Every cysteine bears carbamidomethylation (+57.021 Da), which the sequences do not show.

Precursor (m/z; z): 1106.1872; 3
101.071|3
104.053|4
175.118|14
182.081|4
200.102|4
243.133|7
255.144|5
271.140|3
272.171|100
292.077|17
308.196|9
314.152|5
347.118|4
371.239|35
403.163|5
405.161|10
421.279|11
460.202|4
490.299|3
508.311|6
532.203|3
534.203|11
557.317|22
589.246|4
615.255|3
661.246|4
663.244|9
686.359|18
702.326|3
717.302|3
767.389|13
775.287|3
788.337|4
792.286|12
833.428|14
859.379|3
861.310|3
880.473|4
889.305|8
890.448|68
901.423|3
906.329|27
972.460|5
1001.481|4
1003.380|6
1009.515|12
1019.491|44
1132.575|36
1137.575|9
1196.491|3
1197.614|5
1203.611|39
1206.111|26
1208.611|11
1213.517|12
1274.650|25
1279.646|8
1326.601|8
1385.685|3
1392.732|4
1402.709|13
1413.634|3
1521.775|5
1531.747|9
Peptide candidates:
* MCVE[Methyl]EENPPILSGSDLEQAALEGFEWVPR - 0.50
* another sequence or form - 0.50
Peaks accounted for: y1 (175.118); y2 (272.171); y3 (371.239); y4 (557.317); y5 (686.359); y6 (833.428); y7 (890.448); y8 (1019.491); y9 (1132.575); y10 (1203.611); y11 (1274.650); y12 (1402.709); y13 (1531.747); y22²⁺ (1206.111); b2 (292.077); b4 (534.203); b5 (663.244); b6 (792.286); b7 (906.329); b8 (1003.380); b10 (1213.517); b11 (1326.601); b12 (1413.634); y2-NH3 (255.144); y8-H2O (1001.481); y12-NH3 (1385.685); b7-NH3 (889.305); b10-NH3 (1196.491); internal QA (200.102); internal VE[Methyl] (243.133); internal QAA (271.140); internal PPI (308.196); internal SGSD (347.118); internal CVE[Methyl] (403.163); internal PPIL (421.279); internal PPILS (508.311); internal CVE[Methyl]E (532.203); imm(Q) (101.071); imm(M) (104.053)

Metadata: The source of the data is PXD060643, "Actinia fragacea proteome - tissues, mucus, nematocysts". Sample source (organism): Actinia fragacea. Sample conditions: material: nematocysts; extract: SDT buffer protein extract, trypsin digest. Enzyme: trypsin. The data come from Q Exactive HF.